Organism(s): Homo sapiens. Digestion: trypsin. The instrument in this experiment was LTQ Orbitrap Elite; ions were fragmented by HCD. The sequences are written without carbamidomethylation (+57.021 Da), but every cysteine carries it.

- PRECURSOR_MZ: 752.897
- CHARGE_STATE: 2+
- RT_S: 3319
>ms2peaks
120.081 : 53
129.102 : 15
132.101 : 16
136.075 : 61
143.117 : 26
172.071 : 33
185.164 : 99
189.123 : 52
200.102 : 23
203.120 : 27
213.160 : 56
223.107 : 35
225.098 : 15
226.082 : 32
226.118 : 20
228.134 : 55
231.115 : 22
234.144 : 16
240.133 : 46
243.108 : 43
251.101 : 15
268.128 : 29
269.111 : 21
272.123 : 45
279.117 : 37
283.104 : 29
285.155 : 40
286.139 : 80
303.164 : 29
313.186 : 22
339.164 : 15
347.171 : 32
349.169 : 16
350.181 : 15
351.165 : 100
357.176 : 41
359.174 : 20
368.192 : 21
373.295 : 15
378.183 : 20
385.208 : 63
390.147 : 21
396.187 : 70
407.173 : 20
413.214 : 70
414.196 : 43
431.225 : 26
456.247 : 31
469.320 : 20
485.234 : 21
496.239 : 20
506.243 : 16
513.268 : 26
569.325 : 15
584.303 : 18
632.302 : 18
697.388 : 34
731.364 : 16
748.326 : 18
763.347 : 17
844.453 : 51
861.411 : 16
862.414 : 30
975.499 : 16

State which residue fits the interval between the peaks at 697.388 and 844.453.
The difference is 147.065, which corresponds to phenylalanine (F), residue mass 147.068.

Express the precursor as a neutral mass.
From (m/z − 1.00728) × 2 we get 1503.779 Da.

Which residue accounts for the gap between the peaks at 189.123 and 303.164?
Delta = 114.041; match: asparagine (N) (residue mass 114.043).

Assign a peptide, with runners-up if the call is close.
IVGDLAQFMVQNGL 99%

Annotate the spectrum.
132.101,y(1)
189.123,y(2)
303.164,y(3)
431.225,y(4)
213.160,b(2)
385.208,b(4)
569.325,b(6)
697.388,b(7)
844.453,b(8)
975.499,b(9)
285.155,y(3)-H2O
286.139,y(3)-NH3
413.214,y(4)-H2O
414.196,y(4)-NH3
513.268,y(5)-NH3
185.164,a(2)
272.123,int VGD
313.186,int LAQ
347.171,int AQF
357.176,int GDLA
359.174,int MVQ
378.183,int FMV
407.173,int QFM
506.243,int QFMV
120.081,Imm-F

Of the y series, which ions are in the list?
y1, y2, y3 and y4.